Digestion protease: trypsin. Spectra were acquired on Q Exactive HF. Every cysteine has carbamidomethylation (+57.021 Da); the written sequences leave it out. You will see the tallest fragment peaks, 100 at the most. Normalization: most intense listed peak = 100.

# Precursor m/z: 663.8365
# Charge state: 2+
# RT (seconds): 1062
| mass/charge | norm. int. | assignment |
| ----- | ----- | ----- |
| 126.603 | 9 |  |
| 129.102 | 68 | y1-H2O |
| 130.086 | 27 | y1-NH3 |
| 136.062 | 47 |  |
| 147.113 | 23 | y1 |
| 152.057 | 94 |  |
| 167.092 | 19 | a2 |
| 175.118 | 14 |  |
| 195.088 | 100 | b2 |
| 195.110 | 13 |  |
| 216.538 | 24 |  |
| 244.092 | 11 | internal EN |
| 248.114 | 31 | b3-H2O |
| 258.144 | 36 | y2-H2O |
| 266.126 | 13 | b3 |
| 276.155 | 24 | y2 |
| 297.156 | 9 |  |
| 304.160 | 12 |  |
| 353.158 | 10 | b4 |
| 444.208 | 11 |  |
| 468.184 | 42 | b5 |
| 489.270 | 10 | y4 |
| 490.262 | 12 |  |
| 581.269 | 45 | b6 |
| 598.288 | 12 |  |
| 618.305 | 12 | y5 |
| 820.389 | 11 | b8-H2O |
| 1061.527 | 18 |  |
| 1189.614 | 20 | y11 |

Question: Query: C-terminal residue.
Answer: Lysine, i.e. K.

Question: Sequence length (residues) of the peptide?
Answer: Peptide length = 12 residues.

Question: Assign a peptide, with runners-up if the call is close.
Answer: HGASDLKENVEK - 99%

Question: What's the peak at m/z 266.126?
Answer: m/z 266.126 corresponds to b3, i.e. the first 3 residues (HGA), charge 1+.

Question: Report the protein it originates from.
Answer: YtxH domain-containing protein (PMI3226, B4F182, Proteus mirabilis), residues 35 to 46.

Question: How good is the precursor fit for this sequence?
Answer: The m/z should be 663.8360 in theory, so the error is +0.7 ppm.